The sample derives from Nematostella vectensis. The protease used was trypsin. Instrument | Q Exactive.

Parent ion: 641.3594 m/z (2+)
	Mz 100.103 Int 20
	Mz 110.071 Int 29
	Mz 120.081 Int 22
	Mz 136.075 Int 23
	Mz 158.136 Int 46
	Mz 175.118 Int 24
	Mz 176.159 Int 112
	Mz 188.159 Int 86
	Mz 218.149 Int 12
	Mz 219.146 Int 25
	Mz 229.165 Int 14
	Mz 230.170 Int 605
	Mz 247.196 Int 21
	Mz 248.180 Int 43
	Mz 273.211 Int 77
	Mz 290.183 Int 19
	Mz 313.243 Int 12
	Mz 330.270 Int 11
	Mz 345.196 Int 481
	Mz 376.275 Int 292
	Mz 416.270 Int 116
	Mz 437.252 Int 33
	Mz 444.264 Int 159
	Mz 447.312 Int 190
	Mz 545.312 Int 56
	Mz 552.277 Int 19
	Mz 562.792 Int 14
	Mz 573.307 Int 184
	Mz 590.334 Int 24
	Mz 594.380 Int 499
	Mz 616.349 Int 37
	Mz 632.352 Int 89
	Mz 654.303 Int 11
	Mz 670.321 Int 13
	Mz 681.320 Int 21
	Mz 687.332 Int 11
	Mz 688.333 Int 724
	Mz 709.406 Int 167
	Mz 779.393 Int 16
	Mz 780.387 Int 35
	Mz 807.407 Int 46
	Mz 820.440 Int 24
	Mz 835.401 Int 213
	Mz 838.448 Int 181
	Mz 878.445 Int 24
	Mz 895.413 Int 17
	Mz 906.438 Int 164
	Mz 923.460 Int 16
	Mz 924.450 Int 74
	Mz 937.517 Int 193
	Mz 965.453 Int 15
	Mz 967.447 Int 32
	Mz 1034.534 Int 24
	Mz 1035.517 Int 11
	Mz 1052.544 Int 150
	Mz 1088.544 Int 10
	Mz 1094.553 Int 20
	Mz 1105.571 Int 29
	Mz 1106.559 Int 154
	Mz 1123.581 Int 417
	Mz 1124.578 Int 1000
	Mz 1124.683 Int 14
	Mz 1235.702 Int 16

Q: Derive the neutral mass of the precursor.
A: Result 1280.704 Da; calc: (m/z − 1.00728) × 2.

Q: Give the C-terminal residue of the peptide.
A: K = lysine.

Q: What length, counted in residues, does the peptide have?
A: 7 amino acid residues.

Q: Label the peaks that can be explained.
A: 376.275 [y1 +K[+229.1629]]; 447.312 [y2 +A]; 594.380 [y3 +F]; 709.406 [y4 +D]; 838.448 [y5 +E]; 937.517 [y6 +V]; 345.196 [b1 +[+229.1629]-D]; 444.264 [b2 +V]; 573.307 [b3 +E]; 688.333 [b4 +D]; 835.401 [b5 +F]; 906.438 [b6 +A]; 820.440 [y5-H2O]; 670.321 [b4-H2O]; 416.270 [a2]; 545.312 [a3]; 807.407 [a5]; 878.445 [a6]; 632.352 [prec-H2O^2+]; 120.081 [imm F]; 230.170 [intact tag]

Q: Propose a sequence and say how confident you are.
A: [+229.1629]-DVEDFAK[+229.1629] (99%)

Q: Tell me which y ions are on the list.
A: y1, y2, y3, y4, y5 and y6.

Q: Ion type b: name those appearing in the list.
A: b1, b2, b3, b4, b5 and b6.